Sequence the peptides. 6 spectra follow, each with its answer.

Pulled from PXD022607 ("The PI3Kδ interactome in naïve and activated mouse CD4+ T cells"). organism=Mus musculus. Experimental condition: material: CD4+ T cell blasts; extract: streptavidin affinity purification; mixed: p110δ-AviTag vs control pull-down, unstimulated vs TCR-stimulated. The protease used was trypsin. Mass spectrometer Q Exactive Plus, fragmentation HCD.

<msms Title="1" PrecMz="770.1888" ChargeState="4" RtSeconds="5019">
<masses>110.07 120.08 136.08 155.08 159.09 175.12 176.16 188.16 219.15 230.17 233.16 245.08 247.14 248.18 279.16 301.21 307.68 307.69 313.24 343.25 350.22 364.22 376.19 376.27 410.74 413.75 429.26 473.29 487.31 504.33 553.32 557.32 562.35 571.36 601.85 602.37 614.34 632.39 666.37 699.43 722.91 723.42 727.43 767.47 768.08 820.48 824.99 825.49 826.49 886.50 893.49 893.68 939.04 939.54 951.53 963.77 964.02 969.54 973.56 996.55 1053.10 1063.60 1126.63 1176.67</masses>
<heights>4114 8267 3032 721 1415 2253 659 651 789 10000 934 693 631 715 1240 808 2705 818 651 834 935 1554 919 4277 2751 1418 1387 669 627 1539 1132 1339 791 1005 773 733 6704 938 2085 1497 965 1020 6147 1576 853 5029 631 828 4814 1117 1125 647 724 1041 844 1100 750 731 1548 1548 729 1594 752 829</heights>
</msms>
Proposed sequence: [+229.1629]-AQQGIVFLDEVDK[+229.1629]IGSVPGIHQLR
Est. probability: 99%
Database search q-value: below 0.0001
Peak assignments: 110.07 (Imm-H), 120.08 (Imm-F), 155.08 (int PG), 175.12 (y1), 219.15 (int VF-CO), 230.17 (tag ion), 245.08 (int DE), 247.14 (int VF), 301.21 (b1), 376.19 (int FLD), 410.74 (y7^2), 429.26 (b2), 473.29 (int DK[+229.1629]), 553.32 (y4), 557.32 (b3), 614.34 (b4), 699.43 (a5), 723.42 (y6), 727.43 (b5), 767.47 (y12^2), 820.48 (y7), 824.99 (y13^2), 825.49 (y13^2 13C), 826.49 (b6), 939.04 (y15^2), 939.54 (y15^2 13C), 951.53 (b13^2), 973.56 (b7), 996.55 (y16^2), 1053.10 (y17^2), 1063.60 (y10), 1126.63 (y18^2), 1176.67 (y11)

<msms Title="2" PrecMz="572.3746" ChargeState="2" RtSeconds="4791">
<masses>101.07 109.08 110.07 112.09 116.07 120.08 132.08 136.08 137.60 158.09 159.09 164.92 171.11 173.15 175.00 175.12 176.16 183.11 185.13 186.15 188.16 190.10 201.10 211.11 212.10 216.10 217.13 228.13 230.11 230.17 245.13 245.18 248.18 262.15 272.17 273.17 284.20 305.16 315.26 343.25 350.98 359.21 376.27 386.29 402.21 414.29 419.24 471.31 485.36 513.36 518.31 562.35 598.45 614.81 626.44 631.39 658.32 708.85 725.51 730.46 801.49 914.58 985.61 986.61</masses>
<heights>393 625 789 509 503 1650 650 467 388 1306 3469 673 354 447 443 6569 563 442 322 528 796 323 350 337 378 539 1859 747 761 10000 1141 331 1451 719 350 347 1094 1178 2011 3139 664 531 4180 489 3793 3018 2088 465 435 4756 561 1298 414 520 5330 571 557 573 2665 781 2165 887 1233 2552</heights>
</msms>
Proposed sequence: [+229.1629]-LAVLVPFR
Est. probability: 99%
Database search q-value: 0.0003
Peak assignments: 112.09 (Imm-R-NH3), 120.08 (Imm-F), 158.09 (y1-NH3), 171.11 (int AV), 175.12 (y1), 217.13 (int PF-CO), 230.17 (tag ion), 245.13 (int PF), 284.20 (int AVL), 305.16 (y2-NH3), 315.26 (a1), 343.25 (b1), 386.29 (a2), 402.21 (y3-NH3), 414.29 (b2), 419.24 (y3), 485.36 (a3), 513.36 (b3), 518.31 (y4), 598.45 (a4), 626.44 (b4), 631.39 (y5), 725.51 (b5), 730.46 (y6), 801.49 (y7)

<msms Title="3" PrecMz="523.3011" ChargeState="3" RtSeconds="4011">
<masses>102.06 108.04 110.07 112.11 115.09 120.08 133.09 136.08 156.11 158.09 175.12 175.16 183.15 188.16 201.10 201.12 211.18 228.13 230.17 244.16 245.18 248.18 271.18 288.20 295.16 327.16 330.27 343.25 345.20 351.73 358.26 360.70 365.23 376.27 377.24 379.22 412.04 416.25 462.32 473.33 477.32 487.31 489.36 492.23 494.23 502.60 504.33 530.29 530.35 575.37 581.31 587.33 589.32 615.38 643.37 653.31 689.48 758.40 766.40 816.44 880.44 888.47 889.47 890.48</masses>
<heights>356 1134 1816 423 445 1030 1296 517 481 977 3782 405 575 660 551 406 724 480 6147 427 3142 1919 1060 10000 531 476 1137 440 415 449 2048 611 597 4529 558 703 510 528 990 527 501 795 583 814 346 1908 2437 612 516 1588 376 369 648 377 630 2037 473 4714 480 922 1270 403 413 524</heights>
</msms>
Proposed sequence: [+229.1629]-FM[+15.9949]ELNLAQK[+229.1629]
Est. probability: 99%
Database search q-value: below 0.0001
Peak assignments: 102.06 (Imm-E), 120.08 (Imm-F), 230.17 (tag ion), 244.16 (y2-NH3^2), 358.26 (y1-H2O), 376.27 (y1), 377.24 (b1), 487.31 (y2-NH3), 504.33 (y2), 575.37 (y3), 589.32 (b3-CH4SO), 653.31 (b3), 766.40 (b4), 816.44 (b5-CH4SO), 880.44 (b5)

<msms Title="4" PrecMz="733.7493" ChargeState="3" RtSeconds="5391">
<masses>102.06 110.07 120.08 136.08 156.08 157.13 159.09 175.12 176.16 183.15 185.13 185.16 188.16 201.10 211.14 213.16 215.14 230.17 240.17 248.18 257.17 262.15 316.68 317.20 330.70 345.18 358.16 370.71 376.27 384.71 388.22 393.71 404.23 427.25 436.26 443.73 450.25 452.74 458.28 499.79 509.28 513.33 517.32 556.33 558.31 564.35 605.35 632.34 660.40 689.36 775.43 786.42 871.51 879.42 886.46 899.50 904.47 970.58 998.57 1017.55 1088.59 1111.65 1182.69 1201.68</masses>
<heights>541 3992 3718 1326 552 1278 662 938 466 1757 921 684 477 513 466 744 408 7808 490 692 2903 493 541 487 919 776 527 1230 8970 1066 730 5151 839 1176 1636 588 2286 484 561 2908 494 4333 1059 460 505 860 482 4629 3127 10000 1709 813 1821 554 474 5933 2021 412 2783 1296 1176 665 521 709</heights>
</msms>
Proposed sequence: [+229.1629]-SSLDGPIVLAIEDFHK[+229.1629]
Est. probability: 99%
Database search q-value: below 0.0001
Peak assignments: 102.06 (Imm-E), 110.07 (Imm-H), 120.08 (Imm-F), 157.13 (int LA-CO), 183.15 (int PI-CO), 185.13 (int LA), 185.16 (int IV-CO), 211.14 (int PI), 213.16 (int IV), 230.17 (tag ion), 257.17 (y2^2), 317.20 (b1), 330.70 (y3^2), 358.16 (int IED), 376.27 (y1), 388.22 (y4^2), 404.23 (b2), 427.25 (int LAIE), 443.73 (y5-H2O^2), 452.74 (y5^2), 509.28 (y6^2), 513.33 (y2), 517.32 (b3), 632.34 (b4), 660.40 (y3), 689.36 (b5), 775.43 (y4), 786.42 (b6), 871.51 (a7), 886.46 (y5-H2O), 899.50 (b7), 904.47 (y5), 970.58 (a8), 998.57 (b8), 1017.55 (y6), 1088.59 (y7), 1111.65 (b9), 1182.69 (b10), 1201.68 (y8)

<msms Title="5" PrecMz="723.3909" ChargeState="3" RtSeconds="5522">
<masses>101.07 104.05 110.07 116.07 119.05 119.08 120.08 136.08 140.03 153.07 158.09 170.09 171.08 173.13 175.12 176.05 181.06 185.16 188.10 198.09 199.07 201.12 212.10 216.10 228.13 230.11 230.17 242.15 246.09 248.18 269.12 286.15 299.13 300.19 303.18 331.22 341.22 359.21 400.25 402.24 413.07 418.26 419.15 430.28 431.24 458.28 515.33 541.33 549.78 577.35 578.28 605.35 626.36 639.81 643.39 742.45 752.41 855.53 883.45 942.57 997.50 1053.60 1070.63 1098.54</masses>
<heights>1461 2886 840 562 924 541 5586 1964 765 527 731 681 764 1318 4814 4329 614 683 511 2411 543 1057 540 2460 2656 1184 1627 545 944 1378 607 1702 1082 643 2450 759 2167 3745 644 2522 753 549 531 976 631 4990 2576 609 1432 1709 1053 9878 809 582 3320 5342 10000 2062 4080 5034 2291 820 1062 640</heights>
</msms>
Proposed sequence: [+229.1629]-EVFFMNTQSIVQLVQR
Est. probability: 99%
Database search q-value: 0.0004
Peak assignments: 101.07 (Imm-Q), 104.05 (Imm-M), 120.08 (Imm-F), 158.09 (y1-NH3), 173.13 (int SI-CO), 175.12 (y1), 188.10 (int NT-CO), 198.09 (int NT-H2O), 201.12 (int SI), 212.10 (int TQ-H2O), 216.10 (int NT), 228.13 (int VQ), 230.11 (int TQ), 230.17 (tag ion), 242.15 (int QL), 246.09 (int MN), 286.15 (y2-NH3), 300.19 (int SIV), 303.18 (y2), 331.22 (a1), 341.22 (int IVQ), 359.21 (b1), 402.24 (y3), 430.28 (a2), 458.28 (b2), 515.33 (y4), 577.35 (a3), 605.35 (b3), 626.36 (y5-NH3), 643.39 (y5), 742.45 (y6), 752.41 (b4), 855.53 (y7), 883.45 (b5), 942.57 (y8), 997.50 (b6), 1053.60 (y9-NH3), 1070.63 (y9), 1098.54 (b7)

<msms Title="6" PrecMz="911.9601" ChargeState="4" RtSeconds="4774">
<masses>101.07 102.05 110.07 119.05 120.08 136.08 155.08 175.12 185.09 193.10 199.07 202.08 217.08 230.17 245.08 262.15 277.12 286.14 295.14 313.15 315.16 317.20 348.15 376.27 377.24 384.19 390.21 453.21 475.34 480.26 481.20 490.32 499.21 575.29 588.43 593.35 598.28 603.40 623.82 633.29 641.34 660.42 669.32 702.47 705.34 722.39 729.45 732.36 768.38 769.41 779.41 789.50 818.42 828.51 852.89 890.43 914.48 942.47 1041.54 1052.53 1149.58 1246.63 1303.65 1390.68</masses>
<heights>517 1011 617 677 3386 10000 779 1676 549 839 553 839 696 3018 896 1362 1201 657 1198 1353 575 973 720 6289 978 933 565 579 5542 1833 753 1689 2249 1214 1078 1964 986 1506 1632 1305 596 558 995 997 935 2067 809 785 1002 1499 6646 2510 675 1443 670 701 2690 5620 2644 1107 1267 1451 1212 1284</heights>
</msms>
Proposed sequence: [+229.1629]-SYIEGYVPSQADVAVFEAVSGPPPADLC[+57.0215]HALR
Est. probability: 90%
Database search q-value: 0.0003
Peak assignments: 101.07 (Imm-Q), 102.05 (Imm-E), 110.07 (Imm-H), 120.08 (Imm-F), 136.08 (Imm-Y), 155.08 (int GP), 175.12 (y1), 185.09 (int PS), 230.17 (tag ion), 277.12 (int FE), 286.14 (int ADV), 295.14 (int PSQ-H2O), 313.15 (int PSQ), 315.16 (int AVSG), 317.20 (b1), 348.15 (int FEA), 384.19 (int PSQA), 480.26 (b2), 499.21 (int PSQAD), 575.29 (y10^2), 593.35 (b3), 598.28 (int PSQADV), 623.82 (y11^2), 722.39 (b4), 769.41 (y6), 779.41 (b5), 914.48 (a6), 942.47 (b6), 1041.54 (b7), 1052.53 (y9), 1149.58 (y10), 1246.63 (y11), 1303.65 (y12), 1390.68 (y13)